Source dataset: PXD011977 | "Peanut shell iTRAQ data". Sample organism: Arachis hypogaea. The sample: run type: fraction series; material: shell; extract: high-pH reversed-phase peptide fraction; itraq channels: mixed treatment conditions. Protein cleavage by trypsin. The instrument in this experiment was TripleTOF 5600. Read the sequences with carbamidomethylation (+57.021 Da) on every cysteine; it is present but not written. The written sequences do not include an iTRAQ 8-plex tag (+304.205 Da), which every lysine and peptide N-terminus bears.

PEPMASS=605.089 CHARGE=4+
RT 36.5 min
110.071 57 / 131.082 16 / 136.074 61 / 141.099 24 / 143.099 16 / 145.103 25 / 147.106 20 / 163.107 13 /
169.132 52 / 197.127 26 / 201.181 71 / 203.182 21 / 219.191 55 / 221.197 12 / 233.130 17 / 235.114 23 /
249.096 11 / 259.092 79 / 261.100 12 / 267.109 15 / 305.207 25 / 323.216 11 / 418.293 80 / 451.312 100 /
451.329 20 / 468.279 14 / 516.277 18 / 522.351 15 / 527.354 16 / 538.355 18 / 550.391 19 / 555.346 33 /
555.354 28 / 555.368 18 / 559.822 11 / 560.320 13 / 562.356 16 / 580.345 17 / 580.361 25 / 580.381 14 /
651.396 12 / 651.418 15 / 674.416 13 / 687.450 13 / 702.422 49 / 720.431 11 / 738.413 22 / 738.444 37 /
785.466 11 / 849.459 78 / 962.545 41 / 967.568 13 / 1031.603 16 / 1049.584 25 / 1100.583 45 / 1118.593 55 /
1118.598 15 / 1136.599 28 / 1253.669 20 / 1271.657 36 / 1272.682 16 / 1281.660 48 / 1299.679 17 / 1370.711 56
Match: IHFM[+15.9949]LSSYAPVISAEK - 99%
Modifications: oxidation on M4 | Matched intensity: 50% | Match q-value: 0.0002 | Observed mass: 2416.327 Da | Order not fixed by the main ion series: P10-I12
Fragment annotation:
110.071 57 <H immonium> / 131.082 16 <?> / 136.074 61 <Y immonium> / 141.099 24 <?> / 143.099 16 <?> / 145.103 25 <?> / 147.106 20 <?> / 163.107 13 <?> /
169.132 52 <int PV-28> / 197.127 26 <int PV> / 201.181 71 <?> / 203.182 21 <?> / 219.191 55 <?> / 221.197 12 <?> / 233.130 17 <?> / 235.114 23 <?> /
249.096 11 <?> / 259.092 79 <?> / 261.100 12 <?> / 267.109 15 <?> / 305.207 25 <?> / 323.216 11 <?> / 418.293 80 <b1> / 451.312 100 <y1> /
451.329 20 <?> / 468.279 14 <int PVISA> / 516.277 18 <b6-18^2> / 522.351 15 <?> / 527.354 16 <a2> / 538.355 18 <?> / 550.391 19 <?> / 555.346 33 <?> /
555.354 28 <b2> / 555.368 18 <?> / 559.822 11 <?> / 560.320 13 <?> / 562.356 16 <y2-18> / 580.345 17 <?> / 580.361 25 <y2> / 580.381 14 <?> /
651.396 12 <y3> / 651.418 15 <?> / 674.416 13 <?> / 687.450 13 <?> / 702.422 49 <b3> / 720.431 11 <y4-18> / 738.413 22 <?> / 738.444 37 <y4> /
785.466 11 <b4-64> / 849.459 78 <b4> / 962.545 41 <b5> / 967.568 13 <?> / 1031.603 16 <?> / 1049.584 25 <b6> / 1100.583 45 <?> / 1118.593 55 <?> /
1118.598 15 <b7-18> / 1136.599 28 <b7> / 1253.669 20 <?> / 1271.657 36 <?> / 1272.682 16 <?> / 1281.660 48 <b8-18> / 1299.679 17 <b8> / 1370.711 56 <b9>